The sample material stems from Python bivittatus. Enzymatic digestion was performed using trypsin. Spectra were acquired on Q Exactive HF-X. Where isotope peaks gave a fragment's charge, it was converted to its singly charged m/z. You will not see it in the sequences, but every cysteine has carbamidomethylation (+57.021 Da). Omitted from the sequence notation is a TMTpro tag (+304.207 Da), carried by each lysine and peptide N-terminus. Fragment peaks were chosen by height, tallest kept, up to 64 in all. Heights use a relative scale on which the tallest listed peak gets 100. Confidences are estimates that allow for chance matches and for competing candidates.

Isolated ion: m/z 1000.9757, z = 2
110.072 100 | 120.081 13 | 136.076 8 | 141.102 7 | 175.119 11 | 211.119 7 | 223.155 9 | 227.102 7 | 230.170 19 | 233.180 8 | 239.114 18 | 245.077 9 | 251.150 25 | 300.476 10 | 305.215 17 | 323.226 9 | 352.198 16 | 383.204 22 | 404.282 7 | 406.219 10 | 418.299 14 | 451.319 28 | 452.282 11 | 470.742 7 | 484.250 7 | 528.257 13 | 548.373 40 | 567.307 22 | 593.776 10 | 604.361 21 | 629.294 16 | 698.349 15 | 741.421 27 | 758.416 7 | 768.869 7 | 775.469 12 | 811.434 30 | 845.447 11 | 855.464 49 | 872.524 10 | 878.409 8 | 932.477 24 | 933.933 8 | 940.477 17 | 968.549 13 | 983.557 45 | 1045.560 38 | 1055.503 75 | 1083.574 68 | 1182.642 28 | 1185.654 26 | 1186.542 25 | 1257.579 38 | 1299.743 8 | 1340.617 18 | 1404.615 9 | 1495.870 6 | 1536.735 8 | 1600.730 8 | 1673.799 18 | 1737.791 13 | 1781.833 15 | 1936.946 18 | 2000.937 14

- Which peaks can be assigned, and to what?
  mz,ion
110.072,imm. H
1055.503,b6
1257.579,b8
811.434,b4
1186.542,b7
567.307,b2
383.204,y3
1340.617,b9-CH4SO
305.215,tag ion
940.477,b5
352.198,internal LTH
698.349,b3
2000.937,p
1737.791,b12-H2O
120.081,imm. F
452.282,b1
1404.615,b9
878.409,b12²⁺
1600.730,b11-H2O
484.250,y4

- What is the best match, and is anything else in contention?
  FDMIEDMAM[Oxidation]LTHLN - high